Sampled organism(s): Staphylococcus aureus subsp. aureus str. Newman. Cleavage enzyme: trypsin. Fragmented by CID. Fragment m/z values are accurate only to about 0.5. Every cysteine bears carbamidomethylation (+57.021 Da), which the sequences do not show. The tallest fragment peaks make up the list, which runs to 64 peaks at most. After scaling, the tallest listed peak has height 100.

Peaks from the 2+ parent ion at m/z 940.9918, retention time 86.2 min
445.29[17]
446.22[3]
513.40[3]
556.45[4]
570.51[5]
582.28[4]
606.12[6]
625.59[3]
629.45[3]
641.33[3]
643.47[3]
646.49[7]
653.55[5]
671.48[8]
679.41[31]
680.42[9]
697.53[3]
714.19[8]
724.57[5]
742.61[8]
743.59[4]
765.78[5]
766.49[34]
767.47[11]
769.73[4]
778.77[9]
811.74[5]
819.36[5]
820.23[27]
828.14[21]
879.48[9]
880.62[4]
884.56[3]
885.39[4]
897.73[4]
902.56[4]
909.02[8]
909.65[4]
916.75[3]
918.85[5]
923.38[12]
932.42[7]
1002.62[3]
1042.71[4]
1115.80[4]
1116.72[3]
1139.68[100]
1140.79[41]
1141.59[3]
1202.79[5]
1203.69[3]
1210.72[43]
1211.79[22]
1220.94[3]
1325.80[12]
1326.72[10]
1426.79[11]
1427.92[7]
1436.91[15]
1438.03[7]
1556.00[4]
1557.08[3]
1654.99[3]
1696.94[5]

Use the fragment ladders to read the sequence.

At charge 2+, a precursor m/z of 940.9918 gives a neutral mass of 1879.969 Da.

Reading from the C-terminal end, the y series starts at water plus a proton (19.018):
y ion 445.29: +426.27 = an unassigned stretch
y ion 582.28: +136.99 = H
y ion 679.41: +97.13 = P
y ion 766.49: +87.08 = S
y ion 879.48: +112.99 = L/I
y ion 1042.71: +163.23 = Y
y ion 1139.68: +96.97 = P
y ion 1210.72: +71.04 = A
y ion 1325.80: +115.08 = D
y ion 1426.79: +100.99 = T
y ion 1654.99: +228.20 = a gap that may be D + L/I, or E + V, or M + P, or N + N (this step gives no order)
Last y ion to whole peptide (MH+): 225.99 = a gap that may be E + P, or L/I + L/I (this step gives no order)

b-ion ladder, read starting at the N-terminus, from a single proton (1.007):
b ion 556.45: +555.44 = an unassigned stretch
b ion 671.48: +115.03 = D
b ion 742.61: +71.13 = A
b ion 1002.62: +260.01 = a gap that may be E + M, or F + L/I, or L/I + M(+15.99), or P + Y (this step gives no order)
b ion 1115.80: +113.18 = L/I
b ion 1202.79: +86.99 = S
b ion 1436.91: +234.12 = a gap that may be A + Y, or F + S, or H + P, or M(+15.99) + S (this step gives no order)
b ion 1696.94: +260.03 = a gap that may be E + M, or F + L/I, or L/I + M(+15.99), or P + Y (this step gives no order)
Spacing between the final b ion and MH+ minus water: 166.03 = an unassigned stretch

Partial sequence: <gap 225.99><gap 228.20>TDAPYLSPH<gap 260.03><gap 166.03>. L stands for leucine or isoleucine, which have the same mass.

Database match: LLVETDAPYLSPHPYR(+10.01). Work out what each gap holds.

225.99 Da is LL, whose residues add up to 226.168.
228.20 Da is VE, whose residues add up to 228.111.
260.03 Da is PY, whose residues add up to 260.116.
166.03 Da is R(+10.01), whose residues add up to 166.109.
Calculated mass 1879.971 Da; observed 1879.969 Da.

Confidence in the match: 0.99
Ion assignments: 445.29 = y3, 446.22 = y3 M+1, 556.45 = b5, 570.51 = y9++, 582.28 = y4, 606.12 = y10++, 643.47 = a6, 653.55 = b6-H2O, 671.48 = b6, 679.41 = y5, 680.42 = y5 M+1, 714.19 = y12++, 724.57 = b7-H2O, 742.61 = b7, 743.59 = b7 M+1, 766.49 = y6, 767.47 = y6 M+1, 778.77 = y13++, 828.14 = y14++, 879.48 = y7, 880.62 = y7 M+1, 884.56 = y15++, 1002.62 = b9, 1042.71 = y8, 1115.80 = b10, 1116.72 = b10 M+1, 1139.68 = y9, 1140.79 = y9 M+1, 1202.79 = b11, 1203.69 = b11 M+1, 1210.72 = y10, 1211.79 = y10 M+1, 1325.80 = y11, 1326.72 = y11 M+1, 1426.79 = y12, 1427.92 = y12 M+1, 1436.91 = b13, 1438.03 = b13 M+1, 1654.99 = y14, 1696.94 = b15